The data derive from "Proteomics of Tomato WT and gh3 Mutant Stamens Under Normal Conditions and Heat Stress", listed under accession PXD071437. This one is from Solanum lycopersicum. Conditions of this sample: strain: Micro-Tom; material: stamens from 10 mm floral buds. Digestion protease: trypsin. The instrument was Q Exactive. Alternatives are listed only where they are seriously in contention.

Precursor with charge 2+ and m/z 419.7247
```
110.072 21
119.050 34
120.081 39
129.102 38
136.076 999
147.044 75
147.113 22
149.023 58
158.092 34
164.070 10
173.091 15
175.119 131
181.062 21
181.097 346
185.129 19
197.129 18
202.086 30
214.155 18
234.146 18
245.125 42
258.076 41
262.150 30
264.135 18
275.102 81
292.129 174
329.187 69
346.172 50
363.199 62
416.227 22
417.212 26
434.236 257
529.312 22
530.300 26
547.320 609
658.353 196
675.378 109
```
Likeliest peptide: YQLATSR, probability 99%
Modifications: none
Calculated mass: 837.4345 Da
Share of listed intensity explained: 78%
Bonds covered: 6 of 6
Interpreted peaks: 175.12 = y1 | 262.15 = y2 | 363.20 = y3 | 434.24 = y4 | 547.32 = y5 | 675.38 = y6 | 292.13 = b2 | 158.09 = y1-17 | 245.13 = y2-17 | 346.17 = y3-17 | 416.23 = y4-18 | 417.21 = y4-17 | 529.31 = y5-18 | 658.35 = y6-17 | 329.19 = y6-18^2 | 275.10 = b2-17 | 264.14 = a2 | 173.09 = AT internal | 185.13 = LA internal | 136.08 = immonium Y